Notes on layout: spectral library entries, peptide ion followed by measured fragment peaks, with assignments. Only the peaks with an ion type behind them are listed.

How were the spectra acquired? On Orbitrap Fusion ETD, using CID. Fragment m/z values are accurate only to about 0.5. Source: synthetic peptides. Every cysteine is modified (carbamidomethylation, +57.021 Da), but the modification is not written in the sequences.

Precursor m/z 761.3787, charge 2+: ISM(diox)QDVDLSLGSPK
244.14 (102) y2
331.22 (231) y3
346.19 (102) b3-H2O
388.26 (150) y4
501.36 (174) y5
588.41 (437) y6
607.28 (161) b5
661.51 (385) y12(2+)
688.29 (105) b6-H2O
701.44 (253) y7
702.44 (100) y7 13C
705.00 (458) y13(2+)
706.34 (215) b6
752.18 (999) parent-H2O(2+)
816.48 (751) y8
817.48 (239) y8 13C
821.36 (184) b7
915.50 (259) y9
934.43 (172) b8
1030.58 (366) y10
1031.55 (144) y10 13C
1158.62 (236) y11
1191.54 (185) b11
1260.55 (106) b12-H2O
1321.59 (111) y12
Confidence: 0.90